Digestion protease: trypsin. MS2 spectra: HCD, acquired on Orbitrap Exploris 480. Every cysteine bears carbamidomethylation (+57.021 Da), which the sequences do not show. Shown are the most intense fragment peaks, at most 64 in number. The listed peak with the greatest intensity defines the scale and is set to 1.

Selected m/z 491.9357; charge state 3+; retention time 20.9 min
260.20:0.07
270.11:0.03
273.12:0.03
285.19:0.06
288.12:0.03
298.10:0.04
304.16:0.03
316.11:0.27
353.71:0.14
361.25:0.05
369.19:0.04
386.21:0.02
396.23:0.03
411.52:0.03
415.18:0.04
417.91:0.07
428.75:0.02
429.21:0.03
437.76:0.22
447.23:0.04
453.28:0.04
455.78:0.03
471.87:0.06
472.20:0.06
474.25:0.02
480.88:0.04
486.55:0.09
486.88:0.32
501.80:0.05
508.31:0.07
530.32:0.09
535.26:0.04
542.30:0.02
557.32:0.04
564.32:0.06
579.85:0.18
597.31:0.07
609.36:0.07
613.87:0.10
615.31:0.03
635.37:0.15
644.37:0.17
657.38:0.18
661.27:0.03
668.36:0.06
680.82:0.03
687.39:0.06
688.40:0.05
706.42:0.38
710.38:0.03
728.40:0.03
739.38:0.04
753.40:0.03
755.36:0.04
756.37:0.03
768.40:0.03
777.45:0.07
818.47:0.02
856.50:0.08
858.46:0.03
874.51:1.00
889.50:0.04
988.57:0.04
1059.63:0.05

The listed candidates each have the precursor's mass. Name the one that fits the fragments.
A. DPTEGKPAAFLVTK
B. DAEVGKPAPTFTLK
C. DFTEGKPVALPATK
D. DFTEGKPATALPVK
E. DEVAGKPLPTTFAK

Option B. Looking at matched b and y ions, we get 0 for A, 18 for B, 0 for C, 0 for D and 8 for E.

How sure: 0.99
Interpreted peaks: 260.20 [y2 +LK], 361.25 [y3 +T], 508.31 [y4 +F], 609.36 [y5 +T], 706.42 [y6 +P], 353.71 [y6++], 777.45 [y7 +A], 874.51 [y8 +P], 437.76 [y8++], 501.80 [y9++ +K], 1059.63 [y10 +G], 530.32 [y10++], 579.85 [y11++ +V], 644.37 [y12++ +E], 316.11 [b3 +DAE], 415.18 [b4 +V], 472.20 [b5 +G], 768.40 [b8 +KPA], 688.40 [y6-H2O], 856.50 [y8-H2O], 428.75 [y8-H2O++], 635.37 [y12-H2O++], 298.10 [b3-H2O], 288.12 [a3], 285.19 [int(VGK)], 615.31 [int(PAPTFT)]